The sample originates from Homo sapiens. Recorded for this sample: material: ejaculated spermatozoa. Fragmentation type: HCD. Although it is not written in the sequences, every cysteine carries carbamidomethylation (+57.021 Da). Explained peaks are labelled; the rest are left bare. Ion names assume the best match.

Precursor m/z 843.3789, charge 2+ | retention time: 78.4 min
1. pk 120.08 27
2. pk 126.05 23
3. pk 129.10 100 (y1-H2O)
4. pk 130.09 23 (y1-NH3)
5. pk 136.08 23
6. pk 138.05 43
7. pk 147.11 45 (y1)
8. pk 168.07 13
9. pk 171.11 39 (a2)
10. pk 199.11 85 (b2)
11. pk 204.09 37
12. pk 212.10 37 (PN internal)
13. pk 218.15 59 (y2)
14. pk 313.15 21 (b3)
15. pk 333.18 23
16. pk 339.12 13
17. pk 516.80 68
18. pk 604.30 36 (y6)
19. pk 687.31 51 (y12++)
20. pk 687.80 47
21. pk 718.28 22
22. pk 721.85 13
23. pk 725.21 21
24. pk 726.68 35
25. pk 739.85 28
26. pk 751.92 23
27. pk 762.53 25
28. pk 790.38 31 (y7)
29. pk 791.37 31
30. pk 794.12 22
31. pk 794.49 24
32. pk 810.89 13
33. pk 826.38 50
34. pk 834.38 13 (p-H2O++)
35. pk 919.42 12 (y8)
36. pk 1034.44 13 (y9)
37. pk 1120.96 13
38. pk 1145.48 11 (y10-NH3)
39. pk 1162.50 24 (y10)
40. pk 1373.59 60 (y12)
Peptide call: TPNPNQDQ(deam)WSGQNAK - probable / TPNPNQDQWSGQN(deam)AK - unlikely
These differ only in where the modification sits.
Modified residues: deamidation on Q8
Precursor error: -0.5 ppm
Matched intensity: 51%
Backbone bonds with an ion: 9 of 14
Source protein: Semenogelin-2 (SEMG2, Q02383)
Protein positions: 510-524
Taxon: Homo sapiens
Neutral mass: 1684.743 Da